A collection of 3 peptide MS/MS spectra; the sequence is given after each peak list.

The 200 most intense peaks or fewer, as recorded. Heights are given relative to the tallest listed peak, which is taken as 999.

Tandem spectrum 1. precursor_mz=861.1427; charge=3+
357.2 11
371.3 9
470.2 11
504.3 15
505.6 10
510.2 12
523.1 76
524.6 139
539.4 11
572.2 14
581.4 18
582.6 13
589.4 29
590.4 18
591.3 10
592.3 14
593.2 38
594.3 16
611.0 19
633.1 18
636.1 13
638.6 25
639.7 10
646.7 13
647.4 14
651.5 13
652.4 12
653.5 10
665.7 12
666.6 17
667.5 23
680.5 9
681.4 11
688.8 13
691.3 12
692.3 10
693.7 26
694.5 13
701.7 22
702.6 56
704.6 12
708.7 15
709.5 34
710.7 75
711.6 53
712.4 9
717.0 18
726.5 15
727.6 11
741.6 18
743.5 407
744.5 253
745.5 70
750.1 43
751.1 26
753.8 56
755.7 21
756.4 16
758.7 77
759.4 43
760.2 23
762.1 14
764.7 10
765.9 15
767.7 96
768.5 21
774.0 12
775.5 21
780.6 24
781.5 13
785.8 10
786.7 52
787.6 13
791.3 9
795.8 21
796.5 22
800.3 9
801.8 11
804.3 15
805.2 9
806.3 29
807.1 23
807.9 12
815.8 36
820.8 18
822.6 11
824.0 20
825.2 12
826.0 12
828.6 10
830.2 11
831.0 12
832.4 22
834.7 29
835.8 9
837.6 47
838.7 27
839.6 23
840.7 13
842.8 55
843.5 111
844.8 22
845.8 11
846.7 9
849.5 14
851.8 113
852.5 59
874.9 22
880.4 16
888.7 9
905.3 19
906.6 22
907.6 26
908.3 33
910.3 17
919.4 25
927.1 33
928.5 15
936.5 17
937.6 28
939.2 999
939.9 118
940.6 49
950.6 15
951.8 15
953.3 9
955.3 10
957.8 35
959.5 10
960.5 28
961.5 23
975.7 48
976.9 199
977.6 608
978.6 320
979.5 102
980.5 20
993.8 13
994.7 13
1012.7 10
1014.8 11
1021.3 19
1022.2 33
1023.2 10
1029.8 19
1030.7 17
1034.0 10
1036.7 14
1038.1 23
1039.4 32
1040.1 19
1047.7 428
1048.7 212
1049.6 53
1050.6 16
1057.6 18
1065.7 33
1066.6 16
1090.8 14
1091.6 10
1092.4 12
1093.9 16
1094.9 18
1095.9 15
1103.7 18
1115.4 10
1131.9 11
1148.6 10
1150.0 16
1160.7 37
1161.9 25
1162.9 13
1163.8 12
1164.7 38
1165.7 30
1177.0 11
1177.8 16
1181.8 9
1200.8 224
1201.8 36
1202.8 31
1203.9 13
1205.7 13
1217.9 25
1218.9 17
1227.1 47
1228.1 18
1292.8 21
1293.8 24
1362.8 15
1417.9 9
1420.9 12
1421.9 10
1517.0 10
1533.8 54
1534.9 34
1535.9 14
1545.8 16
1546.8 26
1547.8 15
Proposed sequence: KNNFYGGNGIVGAQIPLGAGIALAHK via the M+1 peak
Confidence: highly likely
Could also be: none
Theoretical neutral mass: 2579.3972 Da; Share of listed intensity explained: 17%; Organism: Chlamydomonas reinhardtii
Annotated peaks: [(524.6, "y11(2+)"), (709.5, "y7"), (767.7, "b15(2+)"), (780.6, "y8"), (781.5, "y8+i"), (837.6, "y9"), (838.7, "y9+i"), (843.5, "y18(2+)"), (957.8, "y21(2+)"), (1047.7, "y11"), (1048.7, "y11+i"), (1160.7, "y12"), (1161.9, "y12+i"), (1164.7, "b11"), (1165.7, "b11+i"), (1292.8, "b13"), (1533.8, "b15"), (1534.9, "b15+i")]

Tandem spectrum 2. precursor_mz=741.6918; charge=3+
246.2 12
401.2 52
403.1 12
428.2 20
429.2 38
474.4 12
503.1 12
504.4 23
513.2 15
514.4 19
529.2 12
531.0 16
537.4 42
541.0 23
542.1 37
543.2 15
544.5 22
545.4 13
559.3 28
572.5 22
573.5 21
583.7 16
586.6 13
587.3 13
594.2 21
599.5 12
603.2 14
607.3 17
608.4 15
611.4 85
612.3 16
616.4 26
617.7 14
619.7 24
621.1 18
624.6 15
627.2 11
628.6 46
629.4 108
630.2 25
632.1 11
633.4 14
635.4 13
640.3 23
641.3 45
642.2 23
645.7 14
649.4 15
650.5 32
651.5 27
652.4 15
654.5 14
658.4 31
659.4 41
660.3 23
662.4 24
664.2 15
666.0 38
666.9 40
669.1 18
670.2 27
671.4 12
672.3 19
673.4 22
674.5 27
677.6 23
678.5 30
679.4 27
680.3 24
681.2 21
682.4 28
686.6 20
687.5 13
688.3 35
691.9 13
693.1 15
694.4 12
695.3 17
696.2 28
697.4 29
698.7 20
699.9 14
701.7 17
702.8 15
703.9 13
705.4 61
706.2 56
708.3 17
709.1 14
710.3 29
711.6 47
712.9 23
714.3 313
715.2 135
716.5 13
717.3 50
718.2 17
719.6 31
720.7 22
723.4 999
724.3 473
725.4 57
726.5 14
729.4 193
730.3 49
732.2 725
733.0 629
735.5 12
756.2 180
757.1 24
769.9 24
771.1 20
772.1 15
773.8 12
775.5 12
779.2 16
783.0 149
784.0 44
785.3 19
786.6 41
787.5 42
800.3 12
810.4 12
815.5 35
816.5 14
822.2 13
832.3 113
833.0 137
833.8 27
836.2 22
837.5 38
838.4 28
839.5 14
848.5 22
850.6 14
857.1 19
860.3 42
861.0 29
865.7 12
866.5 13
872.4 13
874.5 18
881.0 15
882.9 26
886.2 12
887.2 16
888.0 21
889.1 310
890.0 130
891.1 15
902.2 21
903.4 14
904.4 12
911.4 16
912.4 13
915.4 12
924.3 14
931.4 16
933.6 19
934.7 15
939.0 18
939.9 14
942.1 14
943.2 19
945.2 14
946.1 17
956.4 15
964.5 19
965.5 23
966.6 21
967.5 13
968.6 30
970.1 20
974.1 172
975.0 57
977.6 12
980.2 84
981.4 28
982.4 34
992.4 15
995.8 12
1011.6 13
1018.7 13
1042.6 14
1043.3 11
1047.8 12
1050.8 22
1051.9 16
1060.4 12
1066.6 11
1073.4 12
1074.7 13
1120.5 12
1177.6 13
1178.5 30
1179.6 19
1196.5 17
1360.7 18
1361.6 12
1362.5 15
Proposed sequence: QFGIIVMTTSAGIM(+15.99)DHEEAR via the M+1 peak
Confidence: almost certain
Could also be: none
Theoretical neutral mass: 2221.0507 Da; Share of listed intensity explained: 14%; Organism: Chlamydomonas reinhardtii
Annotated peaks: [(504.4, "y4"), (559.3, "b5"), (616.4, "y11(2+)"), (640.3, "b6-H2O"), (658.4, "b6"), (666.9, "y12(2+)"), (717.3, "y13(2+)"), (756.2, "y6"), (757.1, "y6+i"), (783.0, "y14(2+)"), (832.3, "y15(2+)"), (889.1, "y16(2+)"), (974.1, "y18(2+)"), (980.2, "b18-H2O(2+)")]

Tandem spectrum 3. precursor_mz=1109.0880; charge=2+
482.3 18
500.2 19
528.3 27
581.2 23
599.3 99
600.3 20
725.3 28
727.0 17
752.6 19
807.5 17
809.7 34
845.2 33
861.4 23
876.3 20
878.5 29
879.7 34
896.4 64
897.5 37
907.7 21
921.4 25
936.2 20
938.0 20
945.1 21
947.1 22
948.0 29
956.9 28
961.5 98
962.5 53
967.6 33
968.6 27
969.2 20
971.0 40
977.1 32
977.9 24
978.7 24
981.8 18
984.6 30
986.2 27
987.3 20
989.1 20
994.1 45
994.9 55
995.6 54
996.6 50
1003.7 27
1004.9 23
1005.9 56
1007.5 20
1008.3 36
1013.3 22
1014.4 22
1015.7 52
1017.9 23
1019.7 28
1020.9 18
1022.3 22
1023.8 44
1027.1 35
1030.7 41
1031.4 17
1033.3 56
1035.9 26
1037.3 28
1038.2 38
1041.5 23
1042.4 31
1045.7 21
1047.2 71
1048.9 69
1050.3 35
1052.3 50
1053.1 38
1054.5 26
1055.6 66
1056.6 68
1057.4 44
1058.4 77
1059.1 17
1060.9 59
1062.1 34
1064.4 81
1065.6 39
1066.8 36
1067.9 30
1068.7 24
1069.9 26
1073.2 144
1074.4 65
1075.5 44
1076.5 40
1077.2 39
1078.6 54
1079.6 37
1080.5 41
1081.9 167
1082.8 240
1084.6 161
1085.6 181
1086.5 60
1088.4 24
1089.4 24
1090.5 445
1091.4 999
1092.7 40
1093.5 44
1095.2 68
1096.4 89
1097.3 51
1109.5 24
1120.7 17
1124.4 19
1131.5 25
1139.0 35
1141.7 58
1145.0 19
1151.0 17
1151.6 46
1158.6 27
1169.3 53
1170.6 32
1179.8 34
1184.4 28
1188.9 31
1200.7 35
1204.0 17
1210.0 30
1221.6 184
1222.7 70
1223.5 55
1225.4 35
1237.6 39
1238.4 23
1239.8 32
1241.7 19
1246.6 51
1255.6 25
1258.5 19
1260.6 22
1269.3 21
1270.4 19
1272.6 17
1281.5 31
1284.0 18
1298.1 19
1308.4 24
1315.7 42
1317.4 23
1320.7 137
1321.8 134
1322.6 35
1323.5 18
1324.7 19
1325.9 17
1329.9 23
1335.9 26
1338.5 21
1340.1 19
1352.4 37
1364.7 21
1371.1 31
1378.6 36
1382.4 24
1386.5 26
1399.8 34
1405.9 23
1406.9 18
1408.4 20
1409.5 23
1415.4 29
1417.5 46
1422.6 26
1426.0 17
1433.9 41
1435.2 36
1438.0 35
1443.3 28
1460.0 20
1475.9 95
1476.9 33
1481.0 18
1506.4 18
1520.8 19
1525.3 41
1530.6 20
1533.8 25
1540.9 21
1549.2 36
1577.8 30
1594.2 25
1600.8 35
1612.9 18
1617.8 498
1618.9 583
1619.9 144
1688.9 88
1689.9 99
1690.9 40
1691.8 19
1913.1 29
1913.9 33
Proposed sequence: VADELAPSIVFIDEIDAIGTK via the M+1 peak
Confidence: highly likely
Could also be: none
Theoretical neutral mass: 2215.1624 Da; Share of listed intensity explained: 25%; Organism: Chlamydomonas reinhardtii
Annotated peaks: [(528.3, "b5"), (581.2, "b6-H2O"), (599.3, "b6"), (600.3, "b6+i"), (878.5, "b9-H2O"), (896.4, "b9"), (897.5, "b9+i"), (961.5, "y9"), (962.5, "y9+i"), (995.6, "b10"), (1056.6, "y10-H2O"), (1057.4, "y10-H2O+i"), (1221.6, "y11"), (1222.7, "y11+i"), (1237.6, "b12-H2O"), (1238.4, "b12-H2O+i"), (1255.6, "b12"), (1320.7, "y12"), (1321.8, "y12+i"), (1600.8, "y15-NH3"), (1617.8, "y15"), (1618.9, "y15+i"), (1688.9, "y16"), (1689.9, "y16+i"), (1913.1, "y18-H2O")]

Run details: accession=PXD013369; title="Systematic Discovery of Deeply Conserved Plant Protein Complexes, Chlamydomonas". Sample source (organism): Chlamydomonas reinhardtii. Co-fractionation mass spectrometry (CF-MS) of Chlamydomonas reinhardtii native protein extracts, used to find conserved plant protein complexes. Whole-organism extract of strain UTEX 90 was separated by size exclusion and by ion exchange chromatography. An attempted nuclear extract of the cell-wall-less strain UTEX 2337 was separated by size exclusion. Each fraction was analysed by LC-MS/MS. Native lysis (liquid N2 grinding, freeze-thaw, NP40 buffer, sonication) or CelLytic PN nuclear extraction; SEC (BioSep-SEC-s4000) or mixed-bed ion exchange (PolyWAX-PolyWAX-PolyCAT); trypsin digestion (SP3 or in solution); C18 desalting; 75 min topspeed CID LC-MS/MS on Orbitrap Fusion or Fusion Lumos. Protein digestion was performed with trypsin. Fragment m/z values are accurate only to about 0.5.